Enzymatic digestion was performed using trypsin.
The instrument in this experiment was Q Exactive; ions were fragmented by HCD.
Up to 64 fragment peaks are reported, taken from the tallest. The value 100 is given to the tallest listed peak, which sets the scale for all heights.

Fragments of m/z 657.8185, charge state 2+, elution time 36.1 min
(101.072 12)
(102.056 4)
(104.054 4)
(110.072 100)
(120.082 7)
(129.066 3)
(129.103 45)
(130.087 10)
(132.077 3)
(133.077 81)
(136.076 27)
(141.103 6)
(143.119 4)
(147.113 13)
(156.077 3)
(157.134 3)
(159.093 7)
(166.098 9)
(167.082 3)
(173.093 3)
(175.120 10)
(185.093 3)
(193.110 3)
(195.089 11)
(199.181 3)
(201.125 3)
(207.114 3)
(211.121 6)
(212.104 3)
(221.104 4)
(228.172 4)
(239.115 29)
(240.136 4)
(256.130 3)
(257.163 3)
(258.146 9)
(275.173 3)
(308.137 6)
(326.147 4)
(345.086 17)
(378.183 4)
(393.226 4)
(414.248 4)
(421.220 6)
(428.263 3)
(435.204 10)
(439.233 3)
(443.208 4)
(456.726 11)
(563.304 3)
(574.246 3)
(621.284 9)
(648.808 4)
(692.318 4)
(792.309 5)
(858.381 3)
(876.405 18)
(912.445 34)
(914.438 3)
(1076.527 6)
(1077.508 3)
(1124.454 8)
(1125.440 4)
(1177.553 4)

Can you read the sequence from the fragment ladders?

Precursor record: m/z 657.8185 | charge 2+ | neutral mass 1313.622 Da.

The y ions, taken from the C-terminus, build up from water plus a proton (19.018):
y1 147.113: +128.095 = K
y2 275.173: +128.060 = Q
y3 378.183: +103.010 = C
y4 435.204: +57.021 = G
y5 621.284: +186.080 = W
y6 692.318: +71.034 = A
y8 876.405: +184.087 = a gap consistent with P + S
y10 1076.527: +200.122 = a gap consistent with L/I + S, or T + V
Gap between the last y ion and the whole peptide (MH+): 238.10 = a gap consistent with H + T

b ions, from the N-terminus, starting at a proton (1.007):
b2 239.115: +238.108 = a gap consistent with H + T
b3 326.147: +87.032 = S
b4 439.233: +113.086 = L/I

These singly charged ions give only part of the sequence: [gap 238.108]SL[gap 184.087]AWGCQK. I and L are not distinguished.

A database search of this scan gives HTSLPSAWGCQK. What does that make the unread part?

238.108: HT, 238.107 by calculation
184.087: PS, 184.085 by calculation
Whole peptide: calculated 1313.619 Da, measured 1313.622.

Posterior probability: 99%
Assigned peaks:
147.113,y1
275.173,y2
378.183,y3
435.204,y4
621.284,y5
692.318,y6
876.405,y8
1076.527,y10
239.115,b2
326.147,b3
439.233,b4
129.103,y1-H2O
130.087,y1-NH3
257.163,y2-H2O
258.146,y2-NH3
221.104,b2-H2O
308.137,b3-H2O
421.220,b4-H2O
211.121,a2
648.808,p-H2O^2+
167.082,int PS-H2O
185.093,int PS
201.125,int SL
256.130,int PSA
101.072,imm Q
110.072,imm H
159.093,imm W